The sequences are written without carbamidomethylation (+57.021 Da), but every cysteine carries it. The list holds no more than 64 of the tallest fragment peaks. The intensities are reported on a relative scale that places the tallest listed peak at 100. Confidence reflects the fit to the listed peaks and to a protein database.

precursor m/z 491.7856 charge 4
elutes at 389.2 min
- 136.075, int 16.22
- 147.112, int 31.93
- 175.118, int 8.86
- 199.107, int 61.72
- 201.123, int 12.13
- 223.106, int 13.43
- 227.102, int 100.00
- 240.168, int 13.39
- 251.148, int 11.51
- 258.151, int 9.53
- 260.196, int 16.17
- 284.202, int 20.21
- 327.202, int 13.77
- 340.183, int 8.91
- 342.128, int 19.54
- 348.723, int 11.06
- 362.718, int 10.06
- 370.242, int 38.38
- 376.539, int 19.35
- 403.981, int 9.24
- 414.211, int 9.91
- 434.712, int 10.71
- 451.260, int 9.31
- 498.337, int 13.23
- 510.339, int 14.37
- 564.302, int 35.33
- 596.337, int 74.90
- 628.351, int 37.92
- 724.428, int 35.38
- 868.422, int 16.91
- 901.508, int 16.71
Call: KKGLAPEIPEDLYHLIK (very likely)
PTMs: none | Calculated monoisotopic mass: 1963.1142 Da | Backbone bonds with an ion: 7 of 16 | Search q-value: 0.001
Identified fragments: 147.112 y1 | 260.196 y2 | 510.339 y4 | 901.508 y7 | 451.260 y7^2 | 564.302 y9^2 | 376.539 y9^3 | 498.337 b5 | 724.428 b7 | 362.718 b7^2 | 240.168 b2-17 | 340.183 int. PEI | 342.128 int. PED | 370.242 int. KGLA | 414.211 int. LYH | 136.075 immonium Y

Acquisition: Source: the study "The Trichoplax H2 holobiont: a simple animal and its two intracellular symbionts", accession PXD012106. Sample: Trichoplax sp. H2. The sample: material: whole animals. Protein digestion was performed with trypsin. The spectra come from Q Exactive, and fragmentation was by HCD.